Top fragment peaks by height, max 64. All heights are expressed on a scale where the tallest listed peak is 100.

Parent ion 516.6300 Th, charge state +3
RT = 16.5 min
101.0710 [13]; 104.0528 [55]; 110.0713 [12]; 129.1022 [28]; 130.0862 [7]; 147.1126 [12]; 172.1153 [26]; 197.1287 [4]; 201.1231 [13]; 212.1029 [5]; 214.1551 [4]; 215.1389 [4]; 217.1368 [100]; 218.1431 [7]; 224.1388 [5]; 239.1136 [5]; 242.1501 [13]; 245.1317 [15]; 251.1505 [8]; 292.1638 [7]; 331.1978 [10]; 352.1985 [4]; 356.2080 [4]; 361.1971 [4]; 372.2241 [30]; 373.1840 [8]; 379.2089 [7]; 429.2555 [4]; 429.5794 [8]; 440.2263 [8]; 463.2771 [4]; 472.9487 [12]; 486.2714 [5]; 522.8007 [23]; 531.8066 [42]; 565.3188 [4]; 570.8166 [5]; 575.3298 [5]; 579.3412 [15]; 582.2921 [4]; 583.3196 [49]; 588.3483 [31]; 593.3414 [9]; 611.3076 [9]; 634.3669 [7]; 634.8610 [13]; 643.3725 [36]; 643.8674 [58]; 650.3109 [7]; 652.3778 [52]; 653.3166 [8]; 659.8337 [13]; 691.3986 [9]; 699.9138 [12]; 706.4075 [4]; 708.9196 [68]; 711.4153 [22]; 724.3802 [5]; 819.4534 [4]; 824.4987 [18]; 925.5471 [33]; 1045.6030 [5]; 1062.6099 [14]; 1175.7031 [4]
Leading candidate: MLQLHTIKPNPGAK 0.99
Elemental formula: C69H118N20O18S
Monoisotopic mass: 1546.8654 Da
Precursor mass error: +1.8 ppm
Matched intensity: 82%
Bonds covered: 11 of 13
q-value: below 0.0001
Measured neutral mass: 1546.868 Da
Assignments:
147.1126: y1+
372.2241: y4+
583.3196: y6+
292.1638: y6++
711.4153: y7+
356.2080: y7++
824.4987: y8+
925.5471: y9+
463.2771: y9++
588.3483: y11++
652.3778: y12++
708.9196: y13++
472.9487: y13+++
245.1317: b2+
486.2714: b4+
724.3802: b6+
1062.6099: b9+
531.8066: b9++
129.1022: y1-H2O+
130.0862: y1-NH3+
201.1231: y2-NH3+
579.3412: y11-H2O++
643.3725: y12-H2O++
643.8674: y12-NH3++
699.9138: y13-H2O++
819.4534: b7-H2O+
522.8007: b9-H2O++
217.1368: a2+
197.1287: int(TI-H2O)
212.1029: int(PN)
214.1551: int(LQ-CO)
215.1389: int(TI)
239.1136: int(HT)
242.1501: int(LQ)
251.1505: int(LH)
352.1985: int(LHT)
379.2089: int(QLH)
101.0710: imm Q
104.0528: imm M
110.0713: imm H

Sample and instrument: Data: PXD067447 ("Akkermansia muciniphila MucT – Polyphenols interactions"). The specimen is from Akkermansia muciniphila ATCC BAA-835. Recorded for this sample: strain: MucT (ATCC BAA-835); material: cells; medium: basal medium; treatment: vehicle control; time: 21 h. Protein digestion was performed with trypsin. Spectra were recorded on Orbitrap Exploris 480 using HCD fragmentation.